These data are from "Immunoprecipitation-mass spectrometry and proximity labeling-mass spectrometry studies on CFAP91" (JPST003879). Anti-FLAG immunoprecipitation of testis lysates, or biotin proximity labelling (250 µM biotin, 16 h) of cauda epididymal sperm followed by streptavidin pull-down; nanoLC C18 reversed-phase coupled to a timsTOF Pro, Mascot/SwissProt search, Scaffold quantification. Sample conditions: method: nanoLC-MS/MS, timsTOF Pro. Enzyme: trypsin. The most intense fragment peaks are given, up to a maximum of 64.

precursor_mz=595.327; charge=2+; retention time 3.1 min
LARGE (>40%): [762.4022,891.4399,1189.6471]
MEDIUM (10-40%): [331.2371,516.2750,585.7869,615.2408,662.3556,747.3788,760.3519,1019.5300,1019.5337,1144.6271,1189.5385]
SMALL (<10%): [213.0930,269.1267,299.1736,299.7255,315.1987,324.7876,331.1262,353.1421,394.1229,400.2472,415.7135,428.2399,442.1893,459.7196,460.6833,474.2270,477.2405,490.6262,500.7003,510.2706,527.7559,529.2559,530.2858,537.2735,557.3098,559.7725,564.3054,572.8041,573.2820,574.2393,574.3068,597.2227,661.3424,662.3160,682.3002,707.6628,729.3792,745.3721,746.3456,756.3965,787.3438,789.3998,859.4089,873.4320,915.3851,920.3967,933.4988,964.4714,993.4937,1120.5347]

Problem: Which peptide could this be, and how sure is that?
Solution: [+57.0215]-LKETSENALK
Certainty: 0.85
Next best: something else (0.15)

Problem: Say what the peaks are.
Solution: 331.2371 is y3 | 661.3424 is y6 | 762.4022 is y7 | 891.4399 is y8 | 1019.5337 is y9 | 510.2706 is y9++ | 745.3721 is b6 | 859.4089 is b7 | 873.4320 is y8-H2O | 1189.6471 is p | 331.1262 is int. SEN

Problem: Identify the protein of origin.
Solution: Heat shock 70 kDa protein 4L (Hspa4l, P48722), residues 125 to 134.